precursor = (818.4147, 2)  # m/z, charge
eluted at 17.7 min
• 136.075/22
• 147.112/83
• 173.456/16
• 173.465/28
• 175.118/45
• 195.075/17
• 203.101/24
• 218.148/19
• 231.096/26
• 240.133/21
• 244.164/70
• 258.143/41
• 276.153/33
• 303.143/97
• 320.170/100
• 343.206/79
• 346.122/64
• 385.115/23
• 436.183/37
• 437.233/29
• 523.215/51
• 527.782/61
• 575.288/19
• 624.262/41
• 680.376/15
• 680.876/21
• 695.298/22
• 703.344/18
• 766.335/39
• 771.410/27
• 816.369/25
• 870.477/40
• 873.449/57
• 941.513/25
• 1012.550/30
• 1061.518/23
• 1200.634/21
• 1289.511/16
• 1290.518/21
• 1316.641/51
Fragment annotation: y1 = 147.112; y2 = 276.153; y3 = 436.183; y4 = 523.215; y5 = 624.262; y6 = 695.298; y7 = 766.335; y10 = 1061.518; y13 = 1316.641; b2 = 320.170; b5 = 575.288; b7 = 771.410; b8 = 870.477; b9 = 941.513; b10 = 1012.550; b12 = 1200.634; y2-18 = 258.143; b2-17 = 303.143; immonium Y = 136.075
Best candidate: YRPSAPVVAATSC[Carbamidomethyl]EK (very strong)
PTMs: carbamidomethylation on C13; Molecular formula: C70H114N20O23S; Error: +3.8 ppm; Intensity explained: 54%; Backbone bonds with an ion: 10 of 14; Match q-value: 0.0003; Measured neutral mass: 1634.815 Da; Order taken from the database: Y1-R2, P3-A5, P6-V7

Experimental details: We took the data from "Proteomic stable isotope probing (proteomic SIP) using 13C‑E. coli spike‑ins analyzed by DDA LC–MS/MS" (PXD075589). Sample conditions: organism: mouse gut microbiome with Escherichia coli spike-in; material: feces peptides spiked with E. coli peptides; treatment: 13C-labeled E. coli peptide spike-in; dose: 50 atom% 13C. Digestion: trypsin. The spectra come from Orbitrap Fusion, and fragmentation was by HCD.